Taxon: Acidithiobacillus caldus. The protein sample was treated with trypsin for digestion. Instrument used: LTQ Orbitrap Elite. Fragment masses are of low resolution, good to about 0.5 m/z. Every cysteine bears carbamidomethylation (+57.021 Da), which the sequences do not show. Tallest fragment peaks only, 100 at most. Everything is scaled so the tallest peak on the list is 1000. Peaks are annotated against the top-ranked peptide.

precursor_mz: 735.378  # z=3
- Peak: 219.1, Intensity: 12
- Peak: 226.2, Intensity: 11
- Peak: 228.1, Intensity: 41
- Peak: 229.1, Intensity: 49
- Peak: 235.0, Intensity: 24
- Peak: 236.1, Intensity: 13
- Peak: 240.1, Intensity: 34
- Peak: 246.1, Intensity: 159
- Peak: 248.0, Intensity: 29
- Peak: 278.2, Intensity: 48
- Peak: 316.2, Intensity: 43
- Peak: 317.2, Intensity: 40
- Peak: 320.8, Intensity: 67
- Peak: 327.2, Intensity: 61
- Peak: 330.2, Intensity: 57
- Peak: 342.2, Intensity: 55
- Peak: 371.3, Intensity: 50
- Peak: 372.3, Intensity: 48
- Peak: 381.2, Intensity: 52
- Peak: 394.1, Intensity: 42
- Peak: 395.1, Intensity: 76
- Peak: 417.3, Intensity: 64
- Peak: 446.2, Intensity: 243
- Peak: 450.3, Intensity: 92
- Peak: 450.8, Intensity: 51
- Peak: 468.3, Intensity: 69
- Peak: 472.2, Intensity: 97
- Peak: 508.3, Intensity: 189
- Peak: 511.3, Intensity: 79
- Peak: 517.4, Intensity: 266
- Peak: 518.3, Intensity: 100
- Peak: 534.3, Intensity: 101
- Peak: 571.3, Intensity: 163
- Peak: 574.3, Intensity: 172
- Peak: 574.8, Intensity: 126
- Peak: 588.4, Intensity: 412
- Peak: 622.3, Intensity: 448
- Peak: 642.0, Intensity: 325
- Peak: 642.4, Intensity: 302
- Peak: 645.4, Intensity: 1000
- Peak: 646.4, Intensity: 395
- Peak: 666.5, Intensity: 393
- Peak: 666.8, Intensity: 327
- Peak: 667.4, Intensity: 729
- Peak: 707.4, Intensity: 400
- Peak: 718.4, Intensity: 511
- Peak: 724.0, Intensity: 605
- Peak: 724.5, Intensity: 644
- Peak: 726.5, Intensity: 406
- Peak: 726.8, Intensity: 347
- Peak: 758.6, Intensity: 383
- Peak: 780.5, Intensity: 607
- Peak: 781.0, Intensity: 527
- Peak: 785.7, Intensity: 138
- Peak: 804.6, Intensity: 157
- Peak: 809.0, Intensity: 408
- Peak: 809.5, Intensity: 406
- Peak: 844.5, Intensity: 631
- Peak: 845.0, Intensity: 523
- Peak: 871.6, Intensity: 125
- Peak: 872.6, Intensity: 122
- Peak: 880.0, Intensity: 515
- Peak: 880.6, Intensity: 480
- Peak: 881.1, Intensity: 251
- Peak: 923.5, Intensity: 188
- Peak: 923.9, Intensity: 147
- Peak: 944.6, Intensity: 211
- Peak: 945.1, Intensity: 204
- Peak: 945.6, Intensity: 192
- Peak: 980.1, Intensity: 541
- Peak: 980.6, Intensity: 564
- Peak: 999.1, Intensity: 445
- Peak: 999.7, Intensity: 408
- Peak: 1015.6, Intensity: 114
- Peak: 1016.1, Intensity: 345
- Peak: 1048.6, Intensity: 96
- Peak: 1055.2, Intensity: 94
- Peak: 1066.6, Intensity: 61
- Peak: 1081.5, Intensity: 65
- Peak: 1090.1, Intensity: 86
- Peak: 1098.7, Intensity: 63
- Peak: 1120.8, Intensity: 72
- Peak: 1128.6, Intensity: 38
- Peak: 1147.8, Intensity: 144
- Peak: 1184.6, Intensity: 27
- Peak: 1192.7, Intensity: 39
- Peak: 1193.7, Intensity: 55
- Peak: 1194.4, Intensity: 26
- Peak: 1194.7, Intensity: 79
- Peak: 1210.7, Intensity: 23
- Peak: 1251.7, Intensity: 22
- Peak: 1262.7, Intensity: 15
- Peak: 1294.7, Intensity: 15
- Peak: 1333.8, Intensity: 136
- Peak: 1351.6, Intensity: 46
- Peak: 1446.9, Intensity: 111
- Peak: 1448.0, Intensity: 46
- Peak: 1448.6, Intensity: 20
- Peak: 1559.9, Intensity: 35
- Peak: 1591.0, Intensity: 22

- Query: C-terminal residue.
  Arginine (R)

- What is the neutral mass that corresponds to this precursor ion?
  It comes to 2203.112 Da, via (m/z − 1.00728) × 3.

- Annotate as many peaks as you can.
  246.1 -> y2 +AR, 446.2 -> y4 +EA, 517.4 -> y5 +A, 588.4 -> y6 +A, 645.4 -> y7 +G, 758.6 -> y8 +L, 871.6 -> y9 +L, 472.2 -> y10++ +A, 1048.6 -> b10, 1147.8 -> b11 +V, 574.3 -> b11++, 1262.7 -> b12 +D, 1333.8 -> b13 +A, 667.4 -> b13++, 1446.9 -> b14 +L, 724.0 -> b14++, 1559.9 -> b15 +L, 780.5 -> b15++, 809.0 -> b16++ +G, 844.5 -> b17++ +A, 880.0 -> b18++ +A, 980.1 -> b20++ +EA, 1015.6 -> b21++ +A, 229.1 -> y2-NH3, 571.3 -> y6-NH3, 1210.7 -> y13-NH3, 944.6 -> b19++ or y19-H2O++, 518.3 -> y5 13C, 646.4 -> y7 13C, 1448.0 -> b14 13C

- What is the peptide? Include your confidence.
  1) QGLAYSDEIAVDALLGAAEAAR: firm, 99%

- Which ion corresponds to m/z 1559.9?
  For m/z 1559.9, the assignment is b15: the first 15 residues (QGLAYSDEIAVDALL), charge 1+.

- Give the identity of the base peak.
  The signal at m/z 645.4 is annotated y7: the last 7 residues (GAAEAAR), charge 1+.

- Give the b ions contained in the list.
  b10, b11, b12, b13, b14, b15, b16, b17, b18, b20 and b21.

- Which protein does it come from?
  Metalloprotease TldD (tldD, A0A1E7YRI2), residues 79 to 100.